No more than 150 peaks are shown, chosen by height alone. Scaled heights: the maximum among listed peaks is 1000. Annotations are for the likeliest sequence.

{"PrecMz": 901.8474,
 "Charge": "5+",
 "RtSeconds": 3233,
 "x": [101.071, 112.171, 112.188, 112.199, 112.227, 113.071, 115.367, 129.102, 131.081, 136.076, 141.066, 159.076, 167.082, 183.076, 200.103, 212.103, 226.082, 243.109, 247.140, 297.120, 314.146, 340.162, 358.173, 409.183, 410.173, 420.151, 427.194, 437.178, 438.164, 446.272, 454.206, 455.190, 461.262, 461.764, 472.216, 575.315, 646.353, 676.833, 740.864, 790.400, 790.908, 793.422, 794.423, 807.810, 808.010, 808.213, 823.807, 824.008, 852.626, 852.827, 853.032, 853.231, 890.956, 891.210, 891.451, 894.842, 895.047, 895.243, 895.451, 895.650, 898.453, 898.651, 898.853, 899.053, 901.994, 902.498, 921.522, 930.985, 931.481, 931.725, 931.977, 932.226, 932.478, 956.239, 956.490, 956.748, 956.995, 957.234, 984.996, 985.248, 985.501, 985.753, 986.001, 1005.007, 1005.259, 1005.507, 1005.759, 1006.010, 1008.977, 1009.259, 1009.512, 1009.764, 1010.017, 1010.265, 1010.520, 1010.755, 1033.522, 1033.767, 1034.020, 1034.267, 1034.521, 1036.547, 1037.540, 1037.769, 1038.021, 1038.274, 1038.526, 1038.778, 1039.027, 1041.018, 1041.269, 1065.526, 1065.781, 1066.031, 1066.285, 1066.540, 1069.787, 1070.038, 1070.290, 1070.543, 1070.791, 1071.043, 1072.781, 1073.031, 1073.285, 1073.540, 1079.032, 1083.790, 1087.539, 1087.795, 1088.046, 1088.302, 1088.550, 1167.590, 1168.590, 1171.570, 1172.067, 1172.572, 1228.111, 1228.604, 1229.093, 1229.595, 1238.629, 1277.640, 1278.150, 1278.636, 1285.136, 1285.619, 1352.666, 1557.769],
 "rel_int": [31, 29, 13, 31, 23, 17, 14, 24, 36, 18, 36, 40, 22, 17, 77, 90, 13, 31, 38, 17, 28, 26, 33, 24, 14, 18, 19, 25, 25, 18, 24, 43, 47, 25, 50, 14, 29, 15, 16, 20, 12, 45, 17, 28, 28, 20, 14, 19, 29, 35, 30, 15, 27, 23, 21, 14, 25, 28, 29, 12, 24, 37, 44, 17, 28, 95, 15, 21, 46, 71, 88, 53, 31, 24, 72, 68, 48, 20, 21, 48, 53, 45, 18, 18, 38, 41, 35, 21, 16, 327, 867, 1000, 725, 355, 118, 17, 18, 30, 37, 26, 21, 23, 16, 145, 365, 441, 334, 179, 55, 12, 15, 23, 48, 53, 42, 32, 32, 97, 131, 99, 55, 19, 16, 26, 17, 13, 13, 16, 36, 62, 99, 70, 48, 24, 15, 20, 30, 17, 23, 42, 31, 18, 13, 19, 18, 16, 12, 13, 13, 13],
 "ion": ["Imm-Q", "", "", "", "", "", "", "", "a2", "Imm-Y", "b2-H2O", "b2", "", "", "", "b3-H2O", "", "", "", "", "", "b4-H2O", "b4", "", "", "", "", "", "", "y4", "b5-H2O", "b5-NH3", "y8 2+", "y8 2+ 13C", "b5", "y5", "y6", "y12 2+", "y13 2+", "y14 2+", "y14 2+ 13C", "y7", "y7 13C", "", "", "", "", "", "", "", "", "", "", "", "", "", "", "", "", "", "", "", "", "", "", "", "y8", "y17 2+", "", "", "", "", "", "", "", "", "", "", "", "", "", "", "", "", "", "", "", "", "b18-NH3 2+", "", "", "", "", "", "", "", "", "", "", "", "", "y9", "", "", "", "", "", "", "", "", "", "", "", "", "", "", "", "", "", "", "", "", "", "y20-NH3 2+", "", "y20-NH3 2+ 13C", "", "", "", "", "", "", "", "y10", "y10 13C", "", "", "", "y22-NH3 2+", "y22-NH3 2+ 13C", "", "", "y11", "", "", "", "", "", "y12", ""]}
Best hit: GTAQNPDVYFQGRETVNRFYEATPAIVQNAMDKFAELTGR (fairly confident, 90%)
PTMs: none; Monoisotopic mass: 4504.1870 Da; Mass error: +3.0 ppm; Share of listed intensity explained: 10%; Cleavages seen: 15 of 39; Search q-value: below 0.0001; Measured neutral mass: 4504.201 Da

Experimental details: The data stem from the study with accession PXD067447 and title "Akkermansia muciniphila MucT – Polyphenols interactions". Sample from Akkermansia muciniphila ATCC BAA-835. Sample details: strain: MucT (ATCC BAA-835); material: cells; medium: basal medium; treatment: vehicle control; time: 12 h. Enzyme: trypsin. For these measurements the instrument was Orbitrap Exploris 480 and fragmentation was done by HCD.